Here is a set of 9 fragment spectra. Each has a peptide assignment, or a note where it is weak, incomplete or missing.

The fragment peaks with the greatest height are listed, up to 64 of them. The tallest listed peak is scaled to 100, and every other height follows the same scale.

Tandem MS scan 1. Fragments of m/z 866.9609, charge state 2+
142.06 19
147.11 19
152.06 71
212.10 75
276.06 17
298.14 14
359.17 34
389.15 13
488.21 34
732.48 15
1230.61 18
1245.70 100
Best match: PNFEPESLSPYILVK [0.90]
Chemical formula: C82H125N17O24
Calculated monoisotopic mass: 1731.9083 Da
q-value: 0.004
Annotated peaks:
142.06 19 n/a
147.11 19 y1
152.06 71 n/a
212.10 75 b2
276.06 17 n/a
298.14 14 n/a
359.17 34 b3
389.15 13 n/a
488.21 34 b4
732.48 15 n/a
1230.61 18 n/a
1245.70 100 y11

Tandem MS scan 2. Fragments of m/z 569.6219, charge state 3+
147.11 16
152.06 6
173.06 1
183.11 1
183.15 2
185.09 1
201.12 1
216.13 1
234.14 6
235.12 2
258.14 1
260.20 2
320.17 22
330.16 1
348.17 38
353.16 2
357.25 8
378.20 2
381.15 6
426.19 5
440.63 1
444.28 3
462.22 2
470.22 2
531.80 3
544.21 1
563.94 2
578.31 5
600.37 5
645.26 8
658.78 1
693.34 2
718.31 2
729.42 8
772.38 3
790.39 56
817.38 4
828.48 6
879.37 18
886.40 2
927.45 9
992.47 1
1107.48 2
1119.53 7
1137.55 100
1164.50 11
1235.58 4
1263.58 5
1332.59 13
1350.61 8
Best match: [Formyl]-TNHYTPHVEGVSPLK [0.75] or T[Formyl]NHYTPHVEGVSPLK [0.10]
Annotated peaks under the best match:
147.11 16 y1
152.06 6 n/a
173.06 1 n/a
183.11 1 n/a
183.15 2 n/a
185.09 1 n/a
201.12 1 n/a
216.13 1 n/a
234.14 6 n/a
235.12 2 n/a
258.14 1 n/a
260.20 2 y2
320.17 22 n/a
330.16 1 n/a
348.17 38 n/a
353.16 2 a3
357.25 8 y3
378.20 2 n/a
381.15 6 b3
426.19 5 n/a
440.63 1 n/a
444.28 3 y4
462.22 2 n/a
470.22 2 n/a
531.80 3 y10^2
544.21 1 b4
563.94 2 prec-NH3^3
578.31 5 n/a
600.37 5 y6
645.26 8 b5
658.78 1 n/a
693.34 2 n/a
718.31 2 n/a
729.42 8 y7
772.38 3 n/a
790.39 56 n/a
817.38 4 n/a
828.48 6 y8
879.37 18 b7
886.40 2 n/a
927.45 9 n/a
992.47 1 n/a
1107.48 2 b9
1119.53 7 n/a
1137.55 100 n/a
1164.50 11 b10
1235.58 4 a11
1263.58 5 b11
1332.59 13 b12-H2O
1350.61 8 b12

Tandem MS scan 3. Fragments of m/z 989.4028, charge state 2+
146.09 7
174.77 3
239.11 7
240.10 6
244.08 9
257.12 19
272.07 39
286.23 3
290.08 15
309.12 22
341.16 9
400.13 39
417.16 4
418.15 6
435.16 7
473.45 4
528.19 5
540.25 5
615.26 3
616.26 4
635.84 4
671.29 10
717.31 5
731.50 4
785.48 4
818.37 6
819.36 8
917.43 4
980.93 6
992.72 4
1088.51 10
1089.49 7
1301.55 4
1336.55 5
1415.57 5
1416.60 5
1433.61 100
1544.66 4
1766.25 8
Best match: EC[Carbamidomethyl]QQPSC[Carbamidomethyl]GGGVFMAQHAN [0.90]
Chemical formula: C79H120N26O28S3
Calculated monoisotopic mass: 1976.7928 Da
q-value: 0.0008
Peptide ends: one end was not made by the enzyme
Annotated peaks:
146.09 7 n/a
174.77 3 n/a
239.11 7 n/a
240.10 6 n/a
244.08 9 n/a
257.12 19 n/a
272.07 39 b2-H2O
286.23 3 n/a
290.08 15 b2
309.12 22 n/a
341.16 9 y3
400.13 39 b3-H2O
417.16 4 int(C[Carbamidomethyl]QQ)
418.15 6 b3
435.16 7 n/a
473.45 4 n/a
528.19 5 b4-H2O
540.25 5 y5
615.26 3 n/a
616.26 4 y12-NH3^2
635.84 4 n/a
671.29 10 y6
717.31 5 n/a
731.50 4 n/a
785.48 4 n/a
818.37 6 y7
819.36 8 n/a
917.43 4 y8
980.93 6 n/a
992.72 4 n/a
1088.51 10 y11
1089.49 7 n/a
1301.55 4 n/a
1336.55 5 n/a
1415.57 5 y14-NH3
1416.60 5 n/a
1433.61 100 n/a
1544.66 4 n/a
1766.25 8 n/a

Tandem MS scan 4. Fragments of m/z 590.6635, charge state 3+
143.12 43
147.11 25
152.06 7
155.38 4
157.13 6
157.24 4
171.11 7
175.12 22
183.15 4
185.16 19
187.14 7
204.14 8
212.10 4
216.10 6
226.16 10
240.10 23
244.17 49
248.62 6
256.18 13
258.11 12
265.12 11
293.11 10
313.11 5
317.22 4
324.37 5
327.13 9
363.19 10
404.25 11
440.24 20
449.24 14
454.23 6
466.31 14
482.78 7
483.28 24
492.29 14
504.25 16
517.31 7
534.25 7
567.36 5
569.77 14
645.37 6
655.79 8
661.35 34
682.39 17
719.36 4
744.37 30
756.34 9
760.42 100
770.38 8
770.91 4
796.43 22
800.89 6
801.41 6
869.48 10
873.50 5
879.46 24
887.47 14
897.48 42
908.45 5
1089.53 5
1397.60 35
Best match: RVPITDNTIVEQSLGK [0.99]
Chemical formula: C76H132N22O26
Calculated monoisotopic mass: 1768.9683 Da
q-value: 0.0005
Peptide ends: one end was not made by the enzyme
Annotated peaks:
143.12 43 int(LG-CO)
147.11 25 y1
152.06 7 n/a
155.38 4 n/a
157.13 6 n/a
157.24 4 n/a
171.11 7 int(LG)
175.12 22 n/a
183.15 4 n/a
185.16 19 n/a
187.14 7 n/a
204.14 8 y2
212.10 4 n/a
216.10 6 int(NT)
226.16 10 n/a
240.10 23 int(EQ-H2O)
244.17 49 n/a
248.62 6 n/a
256.18 13 b2
258.11 12 int(EQ)
265.12 11 n/a
293.11 10 n/a
313.11 5 n/a
317.22 4 y3
324.37 5 n/a
327.13 9 n/a
363.19 10 n/a
404.25 11 y4
440.24 20 b8-H2O^2
449.24 14 b8^2
454.23 6 n/a
466.31 14 b4
482.78 7 n/a
483.28 24 n/a
492.29 14 n/a
504.25 16 n/a
517.31 7 n/a
534.25 7 n/a
567.36 5 b5
569.77 14 n/a
645.37 6 n/a
655.79 8 n/a
661.35 34 y6
682.39 17 b6
719.36 4 n/a
744.37 30 n/a
756.34 9 n/a
760.42 100 y7
770.38 8 n/a
770.91 4 n/a
796.43 22 b7
800.89 6 n/a
801.41 6 n/a
869.48 10 a8
873.50 5 y8
879.46 24 b8-H2O
887.47 14 n/a
897.48 42 b8
908.45 5 n/a
1089.53 5 n/a
1397.60 35 n/a

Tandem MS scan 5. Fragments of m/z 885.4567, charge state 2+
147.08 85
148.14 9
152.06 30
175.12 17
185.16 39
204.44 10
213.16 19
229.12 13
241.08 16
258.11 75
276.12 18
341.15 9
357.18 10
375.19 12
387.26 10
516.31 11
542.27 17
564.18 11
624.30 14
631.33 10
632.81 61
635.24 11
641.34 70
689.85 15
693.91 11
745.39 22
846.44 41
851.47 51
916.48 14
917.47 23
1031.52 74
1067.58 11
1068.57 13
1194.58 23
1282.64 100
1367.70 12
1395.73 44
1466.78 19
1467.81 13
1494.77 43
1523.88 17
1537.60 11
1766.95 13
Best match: VDGNRVPITDNTIVEQ [0.90]
Chemical formula: C74H124N22O28
Calculated monoisotopic mass: 1768.8955 Da
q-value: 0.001
Peptide ends: one end was not made by the enzyme
Annotated peaks:
147.08 85 y1
148.14 9 n/a
152.06 30 n/a
175.12 17 n/a
185.16 39 int(IV-CO)
204.44 10 n/a
213.16 19 int(IV)
229.12 13 int(VE)
241.08 16 n/a
258.11 75 y2-H2O
276.12 18 y2
341.15 9 n/a
357.18 10 y3-H2O
375.19 12 y3
387.26 10 n/a
516.31 11 n/a
542.27 17 b5
564.18 11 n/a
624.30 14 b6-NH3
631.33 10 n/a
632.81 61 b12-H2O^2
635.24 11 n/a
641.34 70 b6
689.85 15 b13-NH3^2
693.91 11 n/a
745.39 22 n/a
846.44 41 n/a
851.47 51 b8
916.48 14 n/a
917.47 23 n/a
1031.52 74 n/a
1067.58 11 n/a
1068.57 13 n/a
1194.58 23 n/a
1282.64 100 b12
1367.70 12 y12-NH3
1395.73 44 b13
1466.78 19 n/a
1467.81 13 n/a
1494.77 43 b14
1523.88 17 n/a
1537.60 11 n/a
1766.95 13 n/a

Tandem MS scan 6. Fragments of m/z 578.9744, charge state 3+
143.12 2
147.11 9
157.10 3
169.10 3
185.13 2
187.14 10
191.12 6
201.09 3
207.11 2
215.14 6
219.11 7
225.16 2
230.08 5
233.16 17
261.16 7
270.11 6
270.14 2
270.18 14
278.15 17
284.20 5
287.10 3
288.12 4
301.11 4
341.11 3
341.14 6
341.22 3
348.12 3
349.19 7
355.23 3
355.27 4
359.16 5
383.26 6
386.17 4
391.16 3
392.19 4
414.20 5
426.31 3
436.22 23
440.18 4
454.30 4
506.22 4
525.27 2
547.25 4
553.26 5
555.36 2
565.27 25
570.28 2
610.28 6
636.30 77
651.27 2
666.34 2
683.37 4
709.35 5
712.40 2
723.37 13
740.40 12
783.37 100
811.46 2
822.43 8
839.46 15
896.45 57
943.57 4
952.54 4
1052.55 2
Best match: VGILANN[Deamidated]GVLFAESAMK [0.70] or VGILAN[Deamidated]NGVLFAESAMK [0.25]
Annotated peaks under the best match:
143.12 2 n/a
147.11 9 y1
157.10 3 b2
169.10 3 n/a
185.13 2 int(LA)
187.14 10 n/a
191.12 6 int(FA-CO)
201.09 3 int(AE)
207.11 2 n/a
215.14 6 n/a
219.11 7 int(FA)
225.16 2 n/a
230.08 5 int(NN[Deamidated])
233.16 17 int(LF-CO)
261.16 7 int(LF)
270.11 6 int(AES-H2O)
270.14 2 n/a
270.18 14 b3
278.15 17 y2
284.20 5 int(GIL)
287.10 3 int(NN[Deamidated]G)
288.12 4 int(AES)
301.11 4 int(ANN[Deamidated])
341.11 3 n/a
341.14 6 n/a
341.22 3 n/a
348.12 3 n/a
349.19 7 y3
355.23 3 int(GILA)
355.27 4 a4
359.16 5 n/a
383.26 6 b4
386.17 4 int(NN[Deamidated]GV)
391.16 3 n/a
392.19 4 y7^2
414.20 5 int(LANN[Deamidated])
426.31 3 a5
436.22 23 y4
440.18 4 n/a
454.30 4 b5
506.22 4 n/a
525.27 2 n/a
547.25 4 y5-H2O
553.26 5 n/a
555.36 2 n/a
565.27 25 y5
570.28 2 n/a
610.28 6 n/a
636.30 77 y6
651.27 2 n/a
666.34 2 b7-NH3
683.37 4 b7
709.35 5 n/a
712.40 2 n/a
723.37 13 b8-NH3
740.40 12 n/a
783.37 100 y7
811.46 2 a9
822.43 8 b9-NH3
839.46 15 b9
896.45 57 y8
943.57 4 n/a
952.54 4 b10
1052.55 2 y10

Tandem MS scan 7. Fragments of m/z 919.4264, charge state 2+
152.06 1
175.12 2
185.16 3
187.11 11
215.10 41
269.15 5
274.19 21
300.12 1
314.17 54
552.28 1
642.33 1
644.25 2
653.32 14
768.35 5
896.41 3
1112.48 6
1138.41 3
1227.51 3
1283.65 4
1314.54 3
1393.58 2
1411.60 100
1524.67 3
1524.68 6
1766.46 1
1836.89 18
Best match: DVVIPSDSEQN[Deamidated]TYDVR [0.99]
Chemical formula: C77H120N20O32
Calculated monoisotopic mass: 1836.8378 Da
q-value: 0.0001
Annotated peaks:
152.06 1 n/a
175.12 2 y1
185.16 3 n/a
187.11 11 a2
215.10 41 b2
269.15 5 n/a
274.19 21 y2
300.12 1 int(PSD)
314.17 54 b3
552.28 1 y4
642.33 1 n/a
644.25 2 int(PSDSEQ)
653.32 14 y5
768.35 5 y6
896.41 3 y7
1112.48 6 y9
1138.41 3 n/a
1227.51 3 y10
1283.65 4 n/a
1314.54 3 y11
1393.58 2 y12-H2O
1411.60 100 y12
1524.67 3 n/a
1524.68 6 y13
1766.46 1 n/a
1836.89 18 n/a

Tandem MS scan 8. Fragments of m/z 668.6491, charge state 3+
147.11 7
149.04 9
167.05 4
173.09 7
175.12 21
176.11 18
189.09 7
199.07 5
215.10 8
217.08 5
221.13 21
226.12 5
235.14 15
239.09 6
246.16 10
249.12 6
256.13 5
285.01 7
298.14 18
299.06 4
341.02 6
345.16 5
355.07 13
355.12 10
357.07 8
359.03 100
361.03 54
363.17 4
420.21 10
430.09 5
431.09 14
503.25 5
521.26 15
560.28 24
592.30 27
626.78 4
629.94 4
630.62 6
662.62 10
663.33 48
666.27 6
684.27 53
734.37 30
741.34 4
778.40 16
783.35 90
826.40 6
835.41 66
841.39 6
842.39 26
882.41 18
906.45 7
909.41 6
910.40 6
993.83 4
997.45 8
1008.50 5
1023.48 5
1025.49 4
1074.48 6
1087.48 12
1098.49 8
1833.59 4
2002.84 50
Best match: C[Carbamidomethyl]H[Carbamidomethyl]DTLVVDTATAAATSGEK [0.70] or none of these [0.30]
Annotated peaks:
147.11 7 y1
149.04 9 n/a
167.05 4 n/a
173.09 7 int(TA)
175.12 21 n/a
176.11 18 n/a
189.09 7 int(TS)
199.07 5 int(DT-H2O)
215.10 8 int(VD)
217.08 5 int(DT)
221.13 21 n/a
226.12 5 n/a
235.14 15 n/a
239.09 6 n/a
246.16 10 n/a
249.12 6 n/a
256.13 5 n/a
285.01 7 n/a
298.14 18 n/a
299.06 4 n/a
341.02 6 n/a
345.16 5 n/a
355.07 13 n/a
355.12 10 b2
357.07 8 n/a
359.03 100 n/a
361.03 54 n/a
363.17 4 n/a
420.21 10 y4
430.09 5 n/a
431.09 14 n/a
503.25 5 y5-H2O
521.26 15 y5
560.28 24 n/a
592.30 27 y6
626.78 4 b11-H2O^2
629.94 4 n/a
630.62 6 n/a
662.62 10 n/a
663.33 48 y7
666.27 6 b5-H2O
684.27 53 b5
734.37 30 y8
741.34 4 n/a
778.40 16 n/a
783.35 90 b6
826.40 6 n/a
835.41 66 y9
841.39 6 n/a
842.39 26 n/a
882.41 18 b7
906.45 7 y10
909.41 6 n/a
910.40 6 n/a
993.83 4 n/a
997.45 8 b8
1008.50 5 n/a
1023.48 5 n/a
1025.49 4 n/a
1074.48 6 n/a
1087.48 12 n/a
1098.49 8 b9
1833.59 4 n/a
2002.84 50 n/a

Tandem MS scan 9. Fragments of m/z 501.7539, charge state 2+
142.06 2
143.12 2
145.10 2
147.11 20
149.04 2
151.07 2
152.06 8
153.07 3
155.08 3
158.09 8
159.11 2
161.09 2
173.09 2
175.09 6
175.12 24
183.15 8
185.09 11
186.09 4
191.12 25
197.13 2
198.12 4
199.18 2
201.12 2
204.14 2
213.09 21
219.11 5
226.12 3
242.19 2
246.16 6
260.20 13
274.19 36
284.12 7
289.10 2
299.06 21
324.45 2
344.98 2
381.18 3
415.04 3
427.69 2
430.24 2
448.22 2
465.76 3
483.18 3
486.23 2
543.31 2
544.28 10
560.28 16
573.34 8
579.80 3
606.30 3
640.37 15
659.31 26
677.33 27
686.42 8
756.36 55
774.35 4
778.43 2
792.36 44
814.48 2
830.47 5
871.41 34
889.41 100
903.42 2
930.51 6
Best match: IPDANW[Dioxidation]VR [0.85] or none of these [0.15]
Chemical formula: C44H67N13O14
Calculated monoisotopic mass: 1001.4930 Da
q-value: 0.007
Annotated peaks:
142.06 2 n/a
143.12 2 n/a
145.10 2 n/a
147.11 20 n/a
149.04 2 n/a
151.07 2 n/a
152.06 8 n/a
153.07 3 n/a
155.08 3 n/a
158.09 8 y1-NH3
159.11 2 n/a
161.09 2 n/a
173.09 2 n/a
175.09 6 n/a
175.12 24 y1
183.15 8 a2
185.09 11 int(PD-CO)
186.09 4 int(AN)
191.12 25 n/a
197.13 2 n/a
198.12 4 n/a
199.18 2 n/a
201.12 2 n/a
204.14 2 n/a
213.09 21 int(PD)
219.11 5 n/a
226.12 3 n/a
242.19 2 n/a
246.16 6 n/a
260.20 13 n/a
274.19 36 y2
284.12 7 int(PDA)
289.10 2 n/a
299.06 21 n/a
324.45 2 n/a
344.98 2 n/a
381.18 3 n/a
415.04 3 n/a
427.69 2 n/a
430.24 2 n/a
448.22 2 n/a
465.76 3 n/a
483.18 3 n/a
486.23 2 n/a
543.31 2 n/a
544.28 10 n/a
560.28 16 n/a
573.34 8 n/a
579.80 3 n/a
606.30 3 y4
640.37 15 n/a
659.31 26 n/a
677.33 27 y5
686.42 8 n/a
756.36 55 n/a
774.35 4 y6-H2O
778.43 2 n/a
792.36 44 y6
814.48 2 n/a
830.47 5 n/a
871.41 34 y7-H2O
889.41 100 y7
903.42 2 n/a
930.51 6 n/a

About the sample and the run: The biological source of the sample is Caenorhabditis elegans. The proteins were cleaved with trypsin. The data come from Q Exactive. Peaks come from MaxQuant's processed lists, in which most multiply charged fragments are given as 1+.